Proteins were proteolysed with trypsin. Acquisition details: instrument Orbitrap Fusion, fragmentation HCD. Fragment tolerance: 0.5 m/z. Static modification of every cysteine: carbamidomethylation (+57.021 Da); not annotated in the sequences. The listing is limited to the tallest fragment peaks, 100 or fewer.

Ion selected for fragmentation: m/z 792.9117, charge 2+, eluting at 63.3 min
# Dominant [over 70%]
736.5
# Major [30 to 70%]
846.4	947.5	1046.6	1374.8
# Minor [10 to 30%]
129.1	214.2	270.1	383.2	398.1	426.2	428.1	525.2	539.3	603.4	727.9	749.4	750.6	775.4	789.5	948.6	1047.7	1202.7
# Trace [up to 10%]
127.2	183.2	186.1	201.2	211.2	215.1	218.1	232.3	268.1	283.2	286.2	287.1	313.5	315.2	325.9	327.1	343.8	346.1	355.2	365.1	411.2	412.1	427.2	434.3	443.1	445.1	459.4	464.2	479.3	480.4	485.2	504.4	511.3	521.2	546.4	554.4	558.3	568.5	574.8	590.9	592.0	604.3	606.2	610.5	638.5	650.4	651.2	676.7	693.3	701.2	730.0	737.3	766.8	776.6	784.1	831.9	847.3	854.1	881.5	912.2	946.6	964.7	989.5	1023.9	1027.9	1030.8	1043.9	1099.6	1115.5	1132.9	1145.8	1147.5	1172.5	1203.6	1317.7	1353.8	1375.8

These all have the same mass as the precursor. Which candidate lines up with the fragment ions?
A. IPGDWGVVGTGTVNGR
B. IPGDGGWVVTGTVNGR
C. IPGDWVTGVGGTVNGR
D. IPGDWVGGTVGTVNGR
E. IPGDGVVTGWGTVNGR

IPGDGVVTGWGTVNGR (E).

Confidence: 99%
Fragment ions:
183.2,a(2)
211.2,b(2)
214.2,y(2)-H2O
232.3,y(2)
268.1,b(3)
355.2,a(4)
383.2,b(4)
511.3,a(6)
539.3,b(6)
546.4,y(5)
603.4,y(6)
610.5,a(7)
638.5,b(7)
736.5,y(15)++
784.1,p-H2O++
789.5,y(7)
846.4,y(8)
847.3,y(8) M+1
947.5,y(9)
948.6,y(9) M+1
1046.6,y(10)
1047.7,y(10) M+1
1202.7,y(12)
1203.6,y(12) M+1
1317.7,y(13)
1353.8,b(14)
1374.8,y(14)
1375.8,y(14) M+1